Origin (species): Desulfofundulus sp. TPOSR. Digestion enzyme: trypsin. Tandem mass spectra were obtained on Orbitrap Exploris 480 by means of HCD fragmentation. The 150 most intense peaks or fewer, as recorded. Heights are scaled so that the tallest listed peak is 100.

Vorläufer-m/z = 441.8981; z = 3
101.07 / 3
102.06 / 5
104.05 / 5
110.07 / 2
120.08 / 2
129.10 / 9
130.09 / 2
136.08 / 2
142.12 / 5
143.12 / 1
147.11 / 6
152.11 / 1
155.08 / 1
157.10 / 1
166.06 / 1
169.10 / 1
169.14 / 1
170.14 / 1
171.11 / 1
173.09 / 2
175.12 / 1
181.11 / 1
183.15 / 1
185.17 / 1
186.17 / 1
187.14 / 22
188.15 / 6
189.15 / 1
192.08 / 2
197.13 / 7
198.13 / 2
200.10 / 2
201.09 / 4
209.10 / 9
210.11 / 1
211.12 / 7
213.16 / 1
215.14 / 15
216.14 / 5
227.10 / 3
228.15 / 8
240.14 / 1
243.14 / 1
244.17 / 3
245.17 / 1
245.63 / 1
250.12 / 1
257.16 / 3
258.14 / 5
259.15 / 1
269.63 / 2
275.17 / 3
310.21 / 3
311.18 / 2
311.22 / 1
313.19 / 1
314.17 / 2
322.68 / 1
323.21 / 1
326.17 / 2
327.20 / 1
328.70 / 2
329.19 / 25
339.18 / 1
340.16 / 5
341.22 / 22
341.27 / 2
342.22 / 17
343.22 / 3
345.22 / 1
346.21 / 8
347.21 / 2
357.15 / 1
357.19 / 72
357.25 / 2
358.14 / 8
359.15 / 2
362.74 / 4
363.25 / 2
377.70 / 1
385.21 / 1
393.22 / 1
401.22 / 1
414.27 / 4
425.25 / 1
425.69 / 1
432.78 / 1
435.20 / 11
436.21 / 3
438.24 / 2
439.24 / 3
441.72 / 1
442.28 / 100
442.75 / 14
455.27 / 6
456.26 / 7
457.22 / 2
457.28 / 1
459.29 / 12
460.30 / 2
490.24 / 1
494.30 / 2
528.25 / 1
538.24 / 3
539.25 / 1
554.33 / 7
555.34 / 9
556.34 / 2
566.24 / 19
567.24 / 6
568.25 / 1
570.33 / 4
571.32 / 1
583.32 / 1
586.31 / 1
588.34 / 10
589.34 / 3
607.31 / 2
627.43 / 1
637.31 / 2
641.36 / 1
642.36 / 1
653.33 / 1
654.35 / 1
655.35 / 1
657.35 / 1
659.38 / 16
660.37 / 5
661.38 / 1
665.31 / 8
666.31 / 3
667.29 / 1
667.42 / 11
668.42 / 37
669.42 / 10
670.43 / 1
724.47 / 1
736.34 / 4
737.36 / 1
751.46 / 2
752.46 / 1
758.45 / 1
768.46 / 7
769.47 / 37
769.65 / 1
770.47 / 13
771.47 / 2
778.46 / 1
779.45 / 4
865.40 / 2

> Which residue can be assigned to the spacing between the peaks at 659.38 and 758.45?
The difference is 99.07, which corresponds to valine (V), residue mass 99.07.

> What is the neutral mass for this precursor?
That works out to 1322.672 Da: (m/z − 1.00728) × 3.

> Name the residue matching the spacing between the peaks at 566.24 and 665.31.
The residue mass of valine (V) is 99.07, which matches the gap of 99.07.

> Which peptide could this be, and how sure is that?
AHPEMVAELAQK - 99%

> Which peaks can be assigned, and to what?
147.11 = y1+, 275.17 = y2+, 346.21 = y3+, 459.29 = y4+, 588.34 = y5+, 659.38 = y6+, 758.45 = y7+, 209.10 = b2+, 435.20 = b4+, 566.24 = b5+, 665.31 = b6+, 736.34 = b7+, 865.40 = b8+, 129.10 = y1-H2O+, 130.09 = y1-NH3+, 257.16 = y2-H2O+, 258.14 = y2-NH3+, 570.33 = y5-H2O+, 641.36 = y6-H2O+, 181.11 = a2+, 637.31 = a6+, 313.19 = LAQ internal, 314.17 = AEL internal, 358.14 = PEM internal, 457.22 = PEMV internal, 528.25 = PEMVA internal, 101.07 = Imm-Q, 102.06 = Imm-E, 104.05 = Imm-M, 110.07 = Imm-H, 210.11 = b2+ iso1, 259.15 = y2-NH3+ iso1, 347.21 = y3+ iso1, 359.15 = PEM internal iso1, 436.21 = b4+ iso1, 460.30 = y4+ iso1, 567.24 = b5+ iso1, 568.25 = b5+ iso2, 589.34 = y5+ iso1, 666.31 = b6+ iso1
Further peaks fit a co-eluting peptide: ITLVNPPK (2+, m/z 441.28): 215.14 = b2+, 244.17 = y2+, 341.22 = y3+, 455.27 = y4+, 554.33 = y5+, 667.42 = y6+, 768.46 = y7+